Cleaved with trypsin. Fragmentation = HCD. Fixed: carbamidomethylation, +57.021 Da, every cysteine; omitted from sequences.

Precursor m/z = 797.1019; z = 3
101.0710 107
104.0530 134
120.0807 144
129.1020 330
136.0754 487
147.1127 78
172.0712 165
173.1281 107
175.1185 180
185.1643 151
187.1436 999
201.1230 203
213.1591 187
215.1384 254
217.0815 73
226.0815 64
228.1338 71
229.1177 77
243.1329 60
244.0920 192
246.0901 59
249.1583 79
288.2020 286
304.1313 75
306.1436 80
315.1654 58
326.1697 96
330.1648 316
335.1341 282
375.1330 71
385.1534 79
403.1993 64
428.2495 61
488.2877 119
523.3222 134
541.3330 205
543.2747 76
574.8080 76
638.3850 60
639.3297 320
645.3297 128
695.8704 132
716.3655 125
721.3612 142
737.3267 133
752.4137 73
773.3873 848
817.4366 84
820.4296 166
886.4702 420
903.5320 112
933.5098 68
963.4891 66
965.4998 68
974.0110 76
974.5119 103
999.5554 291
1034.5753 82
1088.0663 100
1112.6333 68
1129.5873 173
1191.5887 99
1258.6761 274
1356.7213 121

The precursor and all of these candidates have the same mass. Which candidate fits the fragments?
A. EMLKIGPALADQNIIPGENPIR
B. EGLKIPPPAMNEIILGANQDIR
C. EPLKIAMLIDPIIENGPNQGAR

Best fit: B

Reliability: very high
Matched peaks: 101.0710 Imm-Q; 104.0530 Imm-M; 175.1185 y_1; 288.2020 y_2; 375.1330 internal MNE; 428.2495 b_4; 523.3222 b_5-H2O; 541.3330 b_5; 574.8080 b_11++; 638.3850 b_6; 639.3297 b_12++; 645.3297 y_5; 695.8704 b_13++; 716.3655 y_6; 752.4137 b_14++; 773.3873 y_7; 886.4702 y_8; 903.5320 b_9; 999.5554 y_9; 1034.5753 b_10; 1112.6333 y_10